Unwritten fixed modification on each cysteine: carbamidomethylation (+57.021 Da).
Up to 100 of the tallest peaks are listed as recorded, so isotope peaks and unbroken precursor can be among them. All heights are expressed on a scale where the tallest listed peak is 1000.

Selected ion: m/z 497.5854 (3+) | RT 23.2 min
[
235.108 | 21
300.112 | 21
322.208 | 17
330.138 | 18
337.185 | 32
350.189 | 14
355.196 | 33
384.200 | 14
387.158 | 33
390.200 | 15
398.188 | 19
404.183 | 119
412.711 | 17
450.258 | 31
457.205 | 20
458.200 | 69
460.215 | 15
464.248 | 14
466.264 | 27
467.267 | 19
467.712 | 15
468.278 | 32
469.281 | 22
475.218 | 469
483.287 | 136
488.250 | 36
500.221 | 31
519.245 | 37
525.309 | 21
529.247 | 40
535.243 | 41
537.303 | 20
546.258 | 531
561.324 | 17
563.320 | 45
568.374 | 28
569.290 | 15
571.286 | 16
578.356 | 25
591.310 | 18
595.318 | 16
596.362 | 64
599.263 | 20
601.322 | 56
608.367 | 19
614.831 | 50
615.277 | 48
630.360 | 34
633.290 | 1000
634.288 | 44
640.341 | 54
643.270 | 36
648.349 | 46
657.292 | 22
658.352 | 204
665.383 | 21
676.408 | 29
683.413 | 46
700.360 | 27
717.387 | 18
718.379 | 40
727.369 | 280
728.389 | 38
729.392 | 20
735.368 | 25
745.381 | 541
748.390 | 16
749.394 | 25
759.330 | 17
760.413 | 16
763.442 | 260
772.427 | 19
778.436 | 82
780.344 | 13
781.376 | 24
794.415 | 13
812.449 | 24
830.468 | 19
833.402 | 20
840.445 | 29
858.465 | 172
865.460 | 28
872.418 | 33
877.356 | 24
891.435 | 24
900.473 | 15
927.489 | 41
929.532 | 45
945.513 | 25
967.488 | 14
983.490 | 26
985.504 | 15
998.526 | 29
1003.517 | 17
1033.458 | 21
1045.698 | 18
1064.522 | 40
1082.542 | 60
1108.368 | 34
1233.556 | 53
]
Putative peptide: DFKPIGSLSAANDR - 0.99
Formula: C64H103N19O22; Intensity explained: 66%; Protein: J domain-containing protein (PDIGIT_LOCUS13171, A0A9W4URB0); Protein positions: 22-35; Precursor neutral mass: 1489.734 Da; Residues whose order the peaks leave open: D1-F2, K3-P4, N12-R14
Peak annotations: 235.108 = a(2); 355.196 = int. PIGS; 387.158 = y(3)-NH3; 404.183 = y(3); 457.205 = y(4)-H2O; 458.200 = y(4)-NH3; 464.248 = b(9)-H2O 2+; 468.278 = int. PIGSL; 475.218 = y(4); 488.250 = b(4); 546.258 = y(5); 601.322 = b(5); 614.831 = y(12) 2+; 615.277 = y(6)-H2O; 630.360 = a(6); 633.290 = y(6); 634.288 = y(6) isotope; 640.341 = b(6)-H2O; 658.352 = b(6); 717.387 = a(7); 727.369 = b(7)-H2O; 745.381 = b(7); 830.468 = a(8); 833.402 = y(8); 840.445 = b(8)-H2O; 858.465 = b(8); 872.418 = y(9)-H2O; 927.489 = b(9)-H2O; 945.513 = b(9); 985.504 = y(10)-H2O; 998.526 = b(10)-H2O; 1003.517 = y(10); 1082.542 = y(11)-H2O

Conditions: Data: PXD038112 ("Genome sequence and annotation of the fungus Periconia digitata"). The specimen is from Periconia digitata. Experimental condition: strain: Y3 (CNCM I-4278); material: mycelium. The proteins were cleaved with trypsin. The instrument used was timsTOF Pro.